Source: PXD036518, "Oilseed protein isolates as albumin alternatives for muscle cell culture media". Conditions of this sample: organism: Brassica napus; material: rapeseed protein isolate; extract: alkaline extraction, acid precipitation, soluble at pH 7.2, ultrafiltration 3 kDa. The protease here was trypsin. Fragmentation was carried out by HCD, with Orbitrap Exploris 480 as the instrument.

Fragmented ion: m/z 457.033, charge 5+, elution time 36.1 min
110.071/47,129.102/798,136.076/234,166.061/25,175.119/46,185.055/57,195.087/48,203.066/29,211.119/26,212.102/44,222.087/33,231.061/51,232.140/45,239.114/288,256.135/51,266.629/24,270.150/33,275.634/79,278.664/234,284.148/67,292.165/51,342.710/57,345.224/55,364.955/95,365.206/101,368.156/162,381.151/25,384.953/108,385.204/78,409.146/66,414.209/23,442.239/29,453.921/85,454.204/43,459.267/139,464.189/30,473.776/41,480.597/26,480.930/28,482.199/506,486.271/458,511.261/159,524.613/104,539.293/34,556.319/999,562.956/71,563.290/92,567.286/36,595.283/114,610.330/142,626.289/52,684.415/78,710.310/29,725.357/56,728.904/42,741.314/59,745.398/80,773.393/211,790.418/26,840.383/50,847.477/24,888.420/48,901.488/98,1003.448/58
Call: THENIDDPARADVYKPNLGR
ID confidence: secure
Other contenders: nothing close
Modified residues: none; Molecular formula: C97H153N31O33; Cleavages seen: 15 of 19; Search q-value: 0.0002
Peak assignments: 110.071 = H immonium, 136.076 = Y immonium, 175.119 = y1, 203.066 = int(DD-CO), 211.119 = a2, 212.102 = int(PN), 231.061 = int(DD), 232.140 = y2, 239.114 = b2, 270.150 = y5-NH3²⁺, 278.664 = y5²⁺, 292.165 = int(YK), 342.710 = y6²⁺, 345.224 = y3, 368.156 = b3, 381.151 = int(HEN), 414.209 = int(ARAD), 442.239 = y4-NH3, 453.921 = y12³⁺, 454.204 = a4, 459.267 = y4, 464.189 = b4-H2O, 473.776 = y8²⁺, 482.199 = b4, 486.271 = y13³⁺, 511.261 = int(PARAD), 524.613 = y14³⁺, 539.293 = y5-NH3, 556.319 = y5, 562.956 = y15³⁺, 563.290 = y15³⁺+i, 567.286 = a5, 595.283 = b5, 610.330 = int(PARADV), 684.415 = y6, 710.310 = b6, 728.904 = y13²⁺, 847.477 = y7